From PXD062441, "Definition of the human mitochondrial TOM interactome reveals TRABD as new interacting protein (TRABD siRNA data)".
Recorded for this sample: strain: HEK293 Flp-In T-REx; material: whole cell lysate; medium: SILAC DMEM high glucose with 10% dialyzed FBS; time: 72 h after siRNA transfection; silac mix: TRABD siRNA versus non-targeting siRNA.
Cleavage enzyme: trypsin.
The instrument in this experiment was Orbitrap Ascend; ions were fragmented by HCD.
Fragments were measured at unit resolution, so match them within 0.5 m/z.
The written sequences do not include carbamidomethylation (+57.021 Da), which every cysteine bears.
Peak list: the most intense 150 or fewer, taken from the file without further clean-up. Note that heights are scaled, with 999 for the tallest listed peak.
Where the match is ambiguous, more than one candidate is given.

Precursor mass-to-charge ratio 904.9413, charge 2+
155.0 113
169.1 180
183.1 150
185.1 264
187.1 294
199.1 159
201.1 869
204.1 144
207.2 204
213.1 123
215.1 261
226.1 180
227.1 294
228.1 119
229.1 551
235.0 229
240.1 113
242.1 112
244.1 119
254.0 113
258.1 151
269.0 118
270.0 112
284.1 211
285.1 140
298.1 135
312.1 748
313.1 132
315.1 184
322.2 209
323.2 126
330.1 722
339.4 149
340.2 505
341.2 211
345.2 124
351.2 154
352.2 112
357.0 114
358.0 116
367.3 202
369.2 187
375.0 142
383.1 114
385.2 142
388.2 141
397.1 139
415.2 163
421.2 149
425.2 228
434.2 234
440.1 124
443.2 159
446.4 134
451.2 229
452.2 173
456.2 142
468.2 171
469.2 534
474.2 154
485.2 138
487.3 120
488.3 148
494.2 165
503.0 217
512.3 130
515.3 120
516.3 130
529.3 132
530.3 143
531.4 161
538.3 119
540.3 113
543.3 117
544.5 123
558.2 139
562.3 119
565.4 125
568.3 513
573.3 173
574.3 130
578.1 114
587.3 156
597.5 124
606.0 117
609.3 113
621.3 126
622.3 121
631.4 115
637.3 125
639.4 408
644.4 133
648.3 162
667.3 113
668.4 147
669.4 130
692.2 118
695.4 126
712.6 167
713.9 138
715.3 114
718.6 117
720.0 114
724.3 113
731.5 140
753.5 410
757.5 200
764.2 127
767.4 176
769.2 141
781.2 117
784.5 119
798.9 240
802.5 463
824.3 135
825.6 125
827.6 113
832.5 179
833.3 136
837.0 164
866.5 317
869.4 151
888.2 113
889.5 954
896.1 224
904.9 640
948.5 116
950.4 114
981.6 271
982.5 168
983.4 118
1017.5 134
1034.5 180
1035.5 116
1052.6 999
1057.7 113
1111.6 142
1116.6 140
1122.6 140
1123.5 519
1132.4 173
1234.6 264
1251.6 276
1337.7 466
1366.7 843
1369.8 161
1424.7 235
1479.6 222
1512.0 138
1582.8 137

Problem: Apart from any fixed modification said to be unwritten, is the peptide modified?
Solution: Yes, the peptide carries a heavy SILAC label on K16.

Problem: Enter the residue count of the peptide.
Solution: It contains 16 residues.

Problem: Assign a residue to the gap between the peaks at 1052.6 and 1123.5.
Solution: Here the gap is 70.9, a match for alanine (A) with its residue mass of 71.0.

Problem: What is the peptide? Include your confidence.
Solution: DLTLDQAYSYAVENAK(+8.01)
Estimated confidence: firm
Other candidates: none

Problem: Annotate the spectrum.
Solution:
201.1  a2
226.1  y2
229.1  b2
312.1  b3-H2O
330.1  b3
340.2  y3
425.2  b4-H2O
443.2  b4
469.2  y4
530.3  a5
540.3  b5-H2O
558.2  b5
562.3  y10++
568.3  y5
621.3  y6-H2O
639.4  y6
668.4  b6-H2O
757.5  b7
784.5  y7-H2O
802.5  y7
889.5  y8
896.1  parent-H2O++
1034.5  y9-H2O
1052.6  y9
1123.5  y10
1234.6  y11-NH3
1251.6  y11
1366.7  y12

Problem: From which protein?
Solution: Tryptophan--tRNA ligase, cytoplasmic (WARS1, P23381), residues 205 to 220.